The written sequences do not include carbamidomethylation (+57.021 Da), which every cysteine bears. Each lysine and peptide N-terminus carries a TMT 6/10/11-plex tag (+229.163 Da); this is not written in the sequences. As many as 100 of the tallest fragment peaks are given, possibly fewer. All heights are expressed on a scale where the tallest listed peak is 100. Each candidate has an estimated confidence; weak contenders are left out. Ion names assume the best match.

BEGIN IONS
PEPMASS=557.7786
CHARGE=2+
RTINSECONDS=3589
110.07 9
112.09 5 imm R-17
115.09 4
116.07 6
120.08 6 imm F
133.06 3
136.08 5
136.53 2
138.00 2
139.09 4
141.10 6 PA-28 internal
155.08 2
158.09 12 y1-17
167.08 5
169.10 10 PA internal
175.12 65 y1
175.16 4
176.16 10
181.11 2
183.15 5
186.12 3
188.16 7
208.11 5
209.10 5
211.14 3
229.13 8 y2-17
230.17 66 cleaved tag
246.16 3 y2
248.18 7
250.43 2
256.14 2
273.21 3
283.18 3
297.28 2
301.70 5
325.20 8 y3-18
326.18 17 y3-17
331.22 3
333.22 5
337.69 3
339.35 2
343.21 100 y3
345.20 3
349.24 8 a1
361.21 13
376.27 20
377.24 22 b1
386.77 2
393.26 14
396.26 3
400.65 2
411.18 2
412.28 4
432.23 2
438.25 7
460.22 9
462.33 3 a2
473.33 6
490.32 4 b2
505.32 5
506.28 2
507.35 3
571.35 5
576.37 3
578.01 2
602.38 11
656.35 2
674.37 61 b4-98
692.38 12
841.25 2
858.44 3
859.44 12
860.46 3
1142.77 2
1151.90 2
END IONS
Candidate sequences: {"FLS[Phospho]DPAR": "high, 98%"}
Mods: phosphorylation on S3
Elemental formula: C44[13C]4H77N11[15N]O16P
Calculated mass: 1113.5423 Da
Precursor error: +0.3 ppm
Matched intensity: 59%
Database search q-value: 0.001
From protein: tRNA N(3)-cytidine methyltransferase METTL2B (METTL2B, Q6P1Q9)
Position in protein: 24-30
Order taken from the database: S3-D4

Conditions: The biological material was derived from Homo sapiens. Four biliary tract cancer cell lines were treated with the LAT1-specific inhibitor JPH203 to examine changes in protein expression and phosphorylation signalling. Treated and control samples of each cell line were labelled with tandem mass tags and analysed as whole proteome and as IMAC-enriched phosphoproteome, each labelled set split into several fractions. Experimental condition: strain: KKU-100; material: biliary tract cancer cells; extract: IMAC phosphopeptide enrichment. The enzyme used for digestion was trypsin. Tandem mass spectra were obtained on Q Exactive.